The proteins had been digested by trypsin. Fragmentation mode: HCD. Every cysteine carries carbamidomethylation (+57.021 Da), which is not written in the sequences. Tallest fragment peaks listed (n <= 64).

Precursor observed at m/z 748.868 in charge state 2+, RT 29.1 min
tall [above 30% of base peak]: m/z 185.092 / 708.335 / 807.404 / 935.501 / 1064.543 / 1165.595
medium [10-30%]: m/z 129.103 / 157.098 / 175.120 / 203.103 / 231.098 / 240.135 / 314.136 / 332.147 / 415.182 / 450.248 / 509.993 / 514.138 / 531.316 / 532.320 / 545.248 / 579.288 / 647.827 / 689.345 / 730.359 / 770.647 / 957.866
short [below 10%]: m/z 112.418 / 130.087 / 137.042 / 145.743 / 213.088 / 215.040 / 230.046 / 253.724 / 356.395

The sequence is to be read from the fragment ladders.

Neutral precursor mass: 1495.721 Da, from m/z 748.868 at charge 2+.

From the C-terminus, the y series, with water plus one proton (19.018) as its origin:
y1 175.120: +156.102 = R
y3 450.248: +275.128 = possibly F + Q, or K + M(+15.99)
y4 579.288: +129.040 = E
y5 708.335: +129.047 = maybe E
y6 807.404: +99.069 = V
y7 935.501: +128.097 = K
y8 1064.543: +129.042 = E
y9 1165.595: +101.052 = T
From: last y ion; to: whole peptide (MH+); difference: 331.13 = an unread stretch

The b-ion series, read from the N-terminus, with a start of 1.007 (one proton):
b2 203.103: +202.096 = possibly A + M, or T + T
b3 332.147: +129.044 = E

These steps get as far as <202.096>ETEKV<129.047>E<275.128>R, leaving the gaps open.

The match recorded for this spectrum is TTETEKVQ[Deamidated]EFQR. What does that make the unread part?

Gap 202.096 -> TT (202.095)
Gap 129.047 -> Q[Deamidated] (129.043)
Gap 275.128 -> FQ (275.127)
Whole peptide: calculated 1495.715 Da, measured 1495.721.

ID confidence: 0.99
Fragment annotation:
- 175.12: y(1) +R
- 450.25: y(3) +FQ
- 579.29: y(4) +E
- 708.34: y(5) +Q[Deamidated]
- 807.40: y(6) +V
- 935.50: y(7) +K
- 1064.54: y(8) +E
- 1165.60: y(9) +T
- 647.83: y(10)(2+) +E
- 203.10: b(2) +TT
- 332.15: b(3) +E
- 689.35: y(11)-H2O(2+)
- 185.09: b(2)-H2O
- 314.14: b(3)-H2O
- 415.18: b(4)-H2O
- 213.09: internal-TE-H2O
- 231.10: internal-TE